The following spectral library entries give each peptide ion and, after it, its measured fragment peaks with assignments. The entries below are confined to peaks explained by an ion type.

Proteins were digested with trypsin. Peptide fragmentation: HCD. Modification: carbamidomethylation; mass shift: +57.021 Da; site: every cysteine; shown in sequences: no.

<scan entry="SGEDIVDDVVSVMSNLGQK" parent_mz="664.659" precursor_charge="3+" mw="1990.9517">
<mzs>159.113 187.108 201.123 215.102 229.119 315.167 330.133 332.194 389.132 445.275 474.218 502.213 559.320 646.352 777.393 831.342 876.457 930.409 963.496 1062.564</mzs>
<intensities>27 28 22 21 14 13 12 31 32 16 16 22 25 74 100 23 27 18 42 19</intensities>
<annotation>"VS-CO internal" "VS internal" "DI-CO internal" "VD internal" "DI internal" "y3-NH3" "VDD internal" "y3" "b4" "y4" "a5" "b5" "y5" "y6" "y7" "b8" "y8" "b9" "y9" "y10"</annotation>
</scan>
ID confidence: very high

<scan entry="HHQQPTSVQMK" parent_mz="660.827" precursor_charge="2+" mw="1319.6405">
<mzs>101.072 104.054 110.072 129.102 130.087 147.113 228.132 247.130 266.125 275.125 278.154 385.173 389.189 394.183 399.682 406.211 449.216 522.258 531.241 592.297 790.412 901.444 915.443 918.480 1029.502 1043.500 1046.524</mzs>
<intensities>29 9 76 33 12 34 13 18 23 100 22 30 12 14 10 18 12 12 15 58 48 20 14 9 14 12 22</intensities>
<annotation>"imm Q" "imm M" "imm H" "y1-H2O" "y1-NH3" "y1" "VQ internal" "a2" "HQ internal" "b2" "y2" "b3-H2O" "y3-NH3" "HQQ internal" "b7-H2O++" "y3" "b8-H2O++" "b9++" "b4" "y10++" "y7" "y8-NH3" "b8" "y8" "y9-NH3" "b9" "y9"</annotation>
</scan>
ID confidence: very high

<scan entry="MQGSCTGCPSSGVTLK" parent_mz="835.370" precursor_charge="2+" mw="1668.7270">
<mzs>129.103 133.043 147.113 243.080 260.106 260.197 317.128 361.244 529.261 604.366 788.449 948.479 1005.508 1106.551 1410.644</mzs>
<intensities>9 8 15 23 49 13 20 28 14 15 100 30 37 31 48</intensities>
<annotation>"y1-H2O" "imm C(cam)" "y1" "b2-NH3" "b2" "y2" "b3" "y3" "PSSGVT internal" "y6" "y8" "y9" "y10" "y11" "y14"</annotation>
</scan>
ID confidence: very high

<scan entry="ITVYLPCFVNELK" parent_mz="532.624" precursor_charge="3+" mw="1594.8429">
<mzs>120.081 129.102 130.087 133.043 136.076 147.113 173.129 187.144 197.129 201.123 214.119 215.140 230.096 235.144 244.093 249.160 258.091 260.197 263.139 277.155 296.197 314.208 343.161 357.177 361.189 364.186 371.228 376.224 389.241 405.158 449.277 459.260 477.273 490.231 503.283 503.755 572.346 590.355 602.350 747.313 749.420 909.449 1006.509</mzs>
<intensities>100 22 20 24 63 32 29 29 34 33 12 34 31 27 35 20 40 38 27 18 62 15 21 13 12 37 12 10 16 19 26 17 32 14 52 34 19 13 57 11 63 34 42</intensities>
<annotation>"imm F" "y1-H2O" "y1-NH3" "imm C(cam)" "imm Y" "y1" "TV-CO internal" "a2" "b2-H2O" "TV internal" "VN internal" "b2" "PC-CO internal" "VY-CO internal" "NE internal" "YL-CO internal" "PC internal" "y2" "VY internal" "YL internal" "b3-H2O" "b3" "VNE internal" "NEL internal" "FVN internal" "TVY internal" "y3-H2O" "VYL internal" "y3" "PCF internal" "a4" "b4-H2O" "b4" "FVNE internal" "y4" "y8++" "b5-H2O" "b5" "y5" "PCFVNE internal" "y6" "y7" "y8"</annotation>
</scan>
ID confidence: very high